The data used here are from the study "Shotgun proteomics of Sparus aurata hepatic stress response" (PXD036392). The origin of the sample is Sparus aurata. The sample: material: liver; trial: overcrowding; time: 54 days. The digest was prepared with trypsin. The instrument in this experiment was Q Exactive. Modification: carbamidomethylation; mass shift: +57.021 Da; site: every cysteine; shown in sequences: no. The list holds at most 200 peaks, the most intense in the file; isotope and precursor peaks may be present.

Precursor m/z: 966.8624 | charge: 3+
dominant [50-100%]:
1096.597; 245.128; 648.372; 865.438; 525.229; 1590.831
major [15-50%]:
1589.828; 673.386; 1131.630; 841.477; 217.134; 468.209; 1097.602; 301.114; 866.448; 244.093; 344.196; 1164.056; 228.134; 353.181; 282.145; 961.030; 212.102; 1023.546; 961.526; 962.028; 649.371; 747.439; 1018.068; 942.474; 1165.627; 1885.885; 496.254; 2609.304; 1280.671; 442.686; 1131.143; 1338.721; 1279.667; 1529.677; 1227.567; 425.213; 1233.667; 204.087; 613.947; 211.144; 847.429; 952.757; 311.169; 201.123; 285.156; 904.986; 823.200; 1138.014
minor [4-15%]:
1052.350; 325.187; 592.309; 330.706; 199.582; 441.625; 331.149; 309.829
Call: (-17.03)-QIGADGLNLLINNAAVNKPASPAPLSATGK
Match confidence: 0.90
Calculated mass: 2897.5611 Da
Backbone bonds with an ion: 9 of 29
Source protein: Zgc:158868 (zgc:158868, A0A671Y4L5)
Protein positions: 82-111
Organism: Sparus aurata
Residues the ladder does not order: Q1-G3, L7-L9, I11-K18, P19-S21, P22-A23, P24-K30
What each peak is: int(GAD) = 244.093, b3 = 282.145, int(GLN) = 285.156, int(GADG) = 301.114, a4 = 325.187, b4 = 353.181, b5 = 468.209, b6 = 525.229, y7 = 673.386, y9 = 841.477, b9-H2O = 847.429, b9 = 865.438, b9 13C = 866.448, y20²⁺ = 961.030, y20²⁺ 13C = 961.526, y20²⁺ 13C2 = 962.028, y12 = 1096.597, y12 13C = 1097.602